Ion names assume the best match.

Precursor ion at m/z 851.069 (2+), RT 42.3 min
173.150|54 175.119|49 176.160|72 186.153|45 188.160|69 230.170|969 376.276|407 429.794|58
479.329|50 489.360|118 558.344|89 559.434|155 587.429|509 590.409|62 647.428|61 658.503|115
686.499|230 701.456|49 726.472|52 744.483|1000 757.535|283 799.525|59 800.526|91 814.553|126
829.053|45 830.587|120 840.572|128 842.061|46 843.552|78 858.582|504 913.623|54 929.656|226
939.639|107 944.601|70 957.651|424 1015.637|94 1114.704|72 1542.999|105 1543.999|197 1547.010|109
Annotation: y1 = 376.276 | y2 = 489.360 | y3 = 590.409 | y4 = 647.428 | y5 = 744.483 | y6 = 843.552 | y7 = 944.601 | y8 = 1015.637 | y9 = 1114.704 | b1 = 587.429 | b2 = 686.499 | b3 = 757.535 | b4 = 858.582 | b5 = 957.651 | b5++ = 479.329 | y5-H2O = 726.472 | b4-H2O = 840.572 | b5-H2O = 939.639 | a1 = 559.434 | a2 = 658.503 | a4 = 830.587 | a5 = 929.656 | prec-H2O++ = 842.061 | tag ion = 230.170
Peptide call: [+229.1629]-K[+229.1629]VATVPGTLK[+229.1629]
Posterior probability: 99%
Mods: a TMT 6/10/11-plex tag on the N-terminus, a TMT 6/10/11-plex tag on K1 and a TMT 6/10/11-plex tag on K10
Calculated mass: 1700.1169 Da
Intensity explained: 82%
Bonds covered: 9 of 9
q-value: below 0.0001
Organism: Mus musculus
Stretches of unproven order: none

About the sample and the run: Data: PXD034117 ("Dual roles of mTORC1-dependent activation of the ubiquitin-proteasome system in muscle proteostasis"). Sampled organism(s): Mus musculus. Sample details: material: skeletal muscle. The sample was digested using trypsin. The measurements were made on Q Exactive HF.